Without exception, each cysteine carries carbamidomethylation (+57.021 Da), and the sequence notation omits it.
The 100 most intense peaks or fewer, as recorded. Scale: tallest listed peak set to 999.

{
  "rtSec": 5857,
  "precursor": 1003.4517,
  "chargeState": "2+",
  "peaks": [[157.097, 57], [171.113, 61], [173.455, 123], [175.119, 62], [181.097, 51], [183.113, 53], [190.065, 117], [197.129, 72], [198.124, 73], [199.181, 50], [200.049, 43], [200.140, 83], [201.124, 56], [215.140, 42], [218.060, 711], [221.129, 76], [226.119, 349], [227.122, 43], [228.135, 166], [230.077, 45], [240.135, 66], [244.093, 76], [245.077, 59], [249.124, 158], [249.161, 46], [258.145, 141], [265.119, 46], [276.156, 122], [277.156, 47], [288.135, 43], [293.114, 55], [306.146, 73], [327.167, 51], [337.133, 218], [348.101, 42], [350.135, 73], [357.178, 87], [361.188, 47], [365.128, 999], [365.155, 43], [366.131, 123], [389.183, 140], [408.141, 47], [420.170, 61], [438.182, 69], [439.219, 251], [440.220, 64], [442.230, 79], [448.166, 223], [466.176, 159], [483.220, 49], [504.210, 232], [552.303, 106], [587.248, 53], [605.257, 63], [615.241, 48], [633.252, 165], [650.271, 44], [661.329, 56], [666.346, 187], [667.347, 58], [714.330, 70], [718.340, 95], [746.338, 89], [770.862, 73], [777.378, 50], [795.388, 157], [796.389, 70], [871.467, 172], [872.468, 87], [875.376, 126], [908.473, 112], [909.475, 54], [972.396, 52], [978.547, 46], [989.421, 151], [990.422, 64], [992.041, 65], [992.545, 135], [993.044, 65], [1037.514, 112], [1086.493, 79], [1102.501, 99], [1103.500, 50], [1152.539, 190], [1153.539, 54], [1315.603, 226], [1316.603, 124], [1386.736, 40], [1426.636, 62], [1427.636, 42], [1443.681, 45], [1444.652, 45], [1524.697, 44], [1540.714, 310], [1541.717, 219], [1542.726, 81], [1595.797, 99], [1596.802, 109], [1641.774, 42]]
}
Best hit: CGFTPQYDELENLYEK
Match probability: 0.99
Mods: only the fixed ones; Calculated mass: 2004.8775 Da; Matched intensity: 71%; Bonds covered: 12 of 15; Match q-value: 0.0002; Protein's organism: Fusobacterium nucleatum; Order not shown by the fragments: C1-G2, P5-Q6, E15-K16
Annotation: 276.156: y2 | 439.219: y3 | 552.303: y4 | 666.346: y5 | 795.388: y6 | 908.473: y7 | 1037.514: y8 | 1152.539: y9 | 1315.603: y10 | 1540.714: y12 | 770.862: y12^2 | 1641.774: y13 | 218.060: b2 | 365.128: b3 | 466.176: b4 | 258.145: y2-H2O | 777.378: y6-H2O | 1426.636: y11-NH3 | 200.049: b2-H2O | 448.166: b4-H2O | 190.065: a2 | 337.133: a3 | 438.182: a4 | 198.124: PQ-CO internal | 200.140: NL-CO internal | 221.129: FT-CO internal | 226.119: PQ internal | 228.135: NL internal | 244.093: EN internal | 245.077: DE internal | 249.124: FT internal | 249.161: LY-CO internal | 265.119: YE-CO internal | 277.156: LY internal | 288.135: GFT-H2O internal | 293.114: YE internal | 306.146: GFT internal | 327.167: TPQ internal | 357.178: LEN internal | 389.183: PQY internal | 408.141: YDE internal | 504.210: PQYD internal | 633.252: PQYDE internal | 746.338: PQYDEL internal | 227.122: PQ internal isotope | 366.131: b3 isotope | 440.220: y3 isotope | 667.347: y5 isotope | 796.389: y6 isotope | 909.475: y7 isotope | 1153.539: y9 isotope | 1316.603: y10 isotope | 1427.636: y11-NH3 isotope | 1541.717: y12 isotope | 1542.726: y12 2nd isotope

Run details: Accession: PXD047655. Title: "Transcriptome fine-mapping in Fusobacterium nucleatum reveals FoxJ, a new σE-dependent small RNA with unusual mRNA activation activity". The sample was sourced from Fusobacterium nucleatum subsp. nucleatum ATCC 23726. Sample details: strain: ATCC 23726; material: cells; genome: NZ_CP028109.1. Proteolysis: trypsin. MS instrument: Orbitrap Fusion | fragmentation: HCD.